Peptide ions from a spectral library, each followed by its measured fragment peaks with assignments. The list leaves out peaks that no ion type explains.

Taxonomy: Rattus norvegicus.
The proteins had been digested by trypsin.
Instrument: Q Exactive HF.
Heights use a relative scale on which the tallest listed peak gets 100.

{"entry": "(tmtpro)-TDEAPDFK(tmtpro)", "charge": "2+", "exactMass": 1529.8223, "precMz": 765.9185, "m_z": [213.087, 305.214, 378.267, 406.262, 451.320, 521.288, 598.388, 622.337, 632.319, 650.331, 693.373, 703.359, 713.414, 721.368, 756.912, 792.455, 810.467, 818.419, 881.504, 933.447, 992.538, 1010.547, 1052.520, 1080.516, 1125.576, 1530.828], "intensity": [1.1, 8.1, 1.7, 7.1, 11.7, 20.2, 31.4, 5.1, 1.1, 35.9, 9.4, 1.3, 2.6, 38.2, 4.9, 1.2, 56.7, 1.6, 14.5, 27.5, 3.6, 9.9, 2.5, 8.4, 6.4, 100.0], "label": ["PD internal", "intact tag", "a1", "b1", "y1", "b2", "y2", "a3", "b3-H2O", "b3", "a4", "b4-H2O", "y3", "b4", "parent-H2O++", "y4-H2O", "y4", "b5", "y5", "b6", "y6-H2O", "y6", "a7", "b7", "y7", "parent"]}
Confidence in the match: 99%

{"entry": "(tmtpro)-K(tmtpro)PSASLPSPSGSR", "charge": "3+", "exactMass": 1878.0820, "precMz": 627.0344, "m_z": [175.119, 305.214, 486.231, 503.257, 670.315, 687.342, 709.521, 737.516, 800.426, 887.458, 921.600, 958.495, 992.639, 1045.528, 1079.670, 1124.570, 1125.558, 1142.580, 1192.755, 1376.839, 1879.091], "intensity": [15.9, 26.7, 5.1, 7.8, 4.9, 37.6, 9.7, 22.9, 5.7, 8.7, 5.0, 5.3, 4.3, 4.9, 16.2, 4.3, 4.8, 88.5, 16.1, 6.1, 100.0], "label": ["y1", "intact tag", "y5-NH3", "y5", "y7-NH3", "y7", "a1", "b1", "y8", "y9", "b3", "y10", "b4", "y11", "b5", "y12-H2O", "y12-NH3", "y12", "b6", "b8", "parent"]}
Confidence in the match: 99%

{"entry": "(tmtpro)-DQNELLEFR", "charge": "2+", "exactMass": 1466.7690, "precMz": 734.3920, "m_z": [112.087, 120.081, 158.092, 175.119, 305.161, 305.214, 322.187, 420.241, 451.230, 548.299, 564.315, 662.342, 725.385, 763.391, 791.385, 806.440, 876.476, 903.456, 904.469, 920.483, 1017.553, 1030.532, 1031.517, 1048.542, 1146.601, 1467.776], "intensity": [1.4, 4.0, 3.6, 13.5, 4.0, 2.3, 26.6, 8.7, 2.2, 3.0, 2.8, 4.8, 2.6, 2.6, 19.4, 3.5, 1.4, 2.6, 14.3, 4.0, 6.9, 4.6, 5.6, 34.4, 8.3, 100.0], "label": ["R-NH3 immonium", "F immonium", "y1-NH3", "y1", "y2-NH3", "intact tag", "y2", "b1", "y3", "b2", "y4", "b3", "parent-H2O++", "a4", "b4", "y6", "a5", "y7-NH3", "b5", "y7", "b6", "y8-H2O", "y8-NH3", "y8", "b7", "parent"]}
Confidence in the match: 99%

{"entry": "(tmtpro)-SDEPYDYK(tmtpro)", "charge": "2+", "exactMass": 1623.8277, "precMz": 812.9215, "m_z": [136.076, 305.214, 364.252, 376.150, 392.246, 451.320, 507.273, 608.321, 614.383, 636.316, 729.410, 733.370, 868.438, 892.472, 896.431, 971.518, 989.526, 993.449, 1011.459, 1100.558, 1118.569, 1146.527, 1174.522, 1233.601, 1624.834], "intensity": [1.1, 9.6, 1.3, 2.6, 6.2, 15.6, 28.4, 8.9, 41.2, 30.7, 13.1, 2.9, 4.5, 4.0, 8.6, 1.3, 39.8, 1.8, 47.8, 6.6, 12.2, 2.7, 10.5, 4.4, 100.0], "label": ["Y immonium", "intact tag", "a1", "PYD internal", "b1", "y1", "b2", "a3", "y2", "b3", "y3", "b4", "a5", "y4", "b5", "y5-H2O", "y5", "b6-H2O", "b6", "y6-H2O", "y6", "a7", "b7", "y7", "parent"]}
Confidence in the match: 99%

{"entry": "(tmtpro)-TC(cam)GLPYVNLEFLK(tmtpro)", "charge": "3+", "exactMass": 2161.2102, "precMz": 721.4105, "m_z": [120.081, 136.076, 200.139, 214.118, 228.134, 233.128, 243.134, 261.124, 305.214, 327.203, 357.177, 360.192, 406.262, 451.320, 474.235, 564.404, 566.292, 587.318, 623.314, 708.403, 711.472, 716.361, 718.388, 736.398, 822.505, 833.450, 840.514, 953.599, 968.519, 996.514, 1095.583, 1209.624, 1322.709], "intensity": [5.8, 1.2, 3.5, 2.9, 4.3, 13.7, 2.4, 12.9, 2.9, 1.4, 3.1, 5.1, 2.7, 35.2, 11.4, 24.3, 2.1, 3.7, 22.0, 18.2, 26.4, 1.1, 1.4, 100.0, 3.7, 15.7, 16.8, 3.7, 6.2, 28.2, 11.9, 8.5, 11.1], "label": ["F immonium", "Y immonium", "NL-CO internal", "VN internal", "NL internal", "PY-CO internal", "LE internal", "PY internal", "intact tag", "VNL internal", "NLE internal", "PYV internal", "b1", "y1", "PYVN internal", "y2", "b2", "PYVNL internal", "b3", "a4", "y3", "PYVNLE internal", "b4-H2O", "b4", "y4-H2O", "b5", "y4", "y5", "a6", "b6", "b7", "b8", "b9"]}
Confidence in the match: 99%